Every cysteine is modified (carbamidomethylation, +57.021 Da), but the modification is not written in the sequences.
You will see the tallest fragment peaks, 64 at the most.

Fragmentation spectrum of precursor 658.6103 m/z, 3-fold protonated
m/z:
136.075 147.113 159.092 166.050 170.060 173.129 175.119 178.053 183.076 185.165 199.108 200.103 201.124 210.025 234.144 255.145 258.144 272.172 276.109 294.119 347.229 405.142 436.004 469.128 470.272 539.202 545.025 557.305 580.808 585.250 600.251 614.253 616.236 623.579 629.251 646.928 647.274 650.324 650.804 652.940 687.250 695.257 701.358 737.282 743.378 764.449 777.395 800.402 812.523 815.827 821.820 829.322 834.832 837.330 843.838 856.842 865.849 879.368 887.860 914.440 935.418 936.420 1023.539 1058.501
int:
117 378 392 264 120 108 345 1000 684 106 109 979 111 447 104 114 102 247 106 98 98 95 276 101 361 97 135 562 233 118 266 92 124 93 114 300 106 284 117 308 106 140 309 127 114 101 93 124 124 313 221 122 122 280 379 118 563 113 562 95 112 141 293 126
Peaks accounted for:
mz,ion
175.119,y1+
272.172,y2+
470.272,y4+
557.305,y5+
743.378,y6+
800.402,y7+
914.440,y8+
737.282,y12++
837.330,y14++
887.860,y15++
200.103,b2+
255.145,y2-NH3+
183.076,b2-NH3+
652.940,parent-NH3+++
159.092,imm. W
Candidate: AQTTVTCMENGWSPTPR plus a calcium ion in place of two protons (+37.947 Da), site not determined [90%]
From protein: Complement factor H (CFH, P08603)
Protein positions: 425-441
Species: Homo sapiens

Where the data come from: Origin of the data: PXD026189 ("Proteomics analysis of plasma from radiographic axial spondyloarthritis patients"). This one is from Homo sapiens. The sample: material: depleted plasma; treatment: adalimumab; clinical group: axial spondyloarthritis, non-responder. The proteins were cleaved with trypsin. Instrument of acquisition: Q Exactive HF.